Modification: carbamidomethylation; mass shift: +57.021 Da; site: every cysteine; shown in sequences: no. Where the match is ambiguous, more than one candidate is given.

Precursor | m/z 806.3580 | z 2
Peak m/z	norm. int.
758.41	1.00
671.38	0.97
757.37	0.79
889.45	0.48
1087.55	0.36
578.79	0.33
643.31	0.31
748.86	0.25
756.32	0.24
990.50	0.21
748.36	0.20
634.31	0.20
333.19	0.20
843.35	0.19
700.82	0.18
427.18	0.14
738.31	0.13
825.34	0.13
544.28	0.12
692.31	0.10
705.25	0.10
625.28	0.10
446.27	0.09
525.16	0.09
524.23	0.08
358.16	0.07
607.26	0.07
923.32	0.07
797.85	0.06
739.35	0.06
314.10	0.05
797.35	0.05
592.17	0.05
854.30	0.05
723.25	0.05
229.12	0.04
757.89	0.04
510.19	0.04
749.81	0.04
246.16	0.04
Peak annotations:
y2 +AR: 246.16
y3 +S: 333.19
y4 +L: 446.27
y6 +PQ: 671.38
y7 +S: 758.41
y8 +M: 889.45
y9 +T: 990.50
y10 +P: 1087.55
y10++: 544.28
y13++ +DES[Phospho]: 749.81
b2 +ID: 229.12
b3 +E: 358.16
b4 +S[Phospho]: 525.16
b6 +PT: 723.25
b7 +M: 854.30
y11-H3PO4++: 578.79
y12-H3PO4++: 643.31
y13-H3PO4++: 700.82
b4-H3PO4: 427.18
b5-H3PO4: 524.23
b6-H3PO4: 625.28
b6-H2O: 705.25
b7-H3PO4: 756.32
b8-H3PO4: 843.35
b8-H2O: 923.32
precursor-H3PO4++: 757.37
precursor-H2O++: 797.35
precursor-NH3++: 797.85
Shortlist:
1) IDES[Phospho]PTMSPQLSAR (0.99)
Modified residues: phosphorylation on S4; Matched intensity: 83%; Species: Homo sapiens; Peptide ends: one end was not made by the enzyme; Stretches of unproven order: P9-Q10, A13-R14

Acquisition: Species sampled: Homo sapiens. Digestion enzyme: trypsin. Spectrometer: autoflex.